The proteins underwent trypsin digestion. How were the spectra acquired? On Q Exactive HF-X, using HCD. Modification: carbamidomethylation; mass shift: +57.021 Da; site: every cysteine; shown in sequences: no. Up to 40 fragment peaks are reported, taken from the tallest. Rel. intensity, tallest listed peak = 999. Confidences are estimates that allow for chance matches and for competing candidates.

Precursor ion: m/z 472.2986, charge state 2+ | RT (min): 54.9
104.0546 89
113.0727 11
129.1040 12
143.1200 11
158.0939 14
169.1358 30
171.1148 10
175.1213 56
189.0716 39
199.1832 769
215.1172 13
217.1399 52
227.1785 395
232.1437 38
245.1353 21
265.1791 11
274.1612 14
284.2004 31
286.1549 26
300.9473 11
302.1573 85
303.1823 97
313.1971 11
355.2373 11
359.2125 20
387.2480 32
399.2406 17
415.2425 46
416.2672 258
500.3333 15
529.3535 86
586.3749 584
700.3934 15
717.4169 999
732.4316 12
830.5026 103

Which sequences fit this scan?
LLMGILAGR [0.99]

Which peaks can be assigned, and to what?
* 175.12 = y1
* 232.14 = y2
* 303.18 = y3
* 416.27 = y4
* 529.35 = y5
* 265.18 = y5++
* 586.37 = y6
* 717.42 = y7
* 359.21 = y7++
* 830.50 = y8
* 227.18 = b2
* 415.24 = b4
* 158.09 = y1-NH3
* 215.12 = y2-NH3
* 286.15 = y3-NH3
* 399.24 = y4-NH3
* 700.39 = y7-NH3
* 199.18 = a2
* 387.25 = a4
* 143.12 = int. GI-CO
* 171.11 = int. GI
* 189.07 = int. MG
* 217.14 = int. LM-CO
* 245.14 = int. LM
* 284.20 = int. GIL
* 302.16 = int. LMG
* 355.24 = int. GILA
* 104.05 = imm(M)

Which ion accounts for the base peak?
That's y7 at m/z 717.4169, in other words the last 7 residues (MGILAGR), charge 1+.

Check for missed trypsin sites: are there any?
The peptide contains none.

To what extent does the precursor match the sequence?
Calculated m/z 472.2915 implies an error of +15.0 ppm.

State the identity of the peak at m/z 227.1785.
m/z 227.1785: b2, the first 2 residues (LL), charge 1+.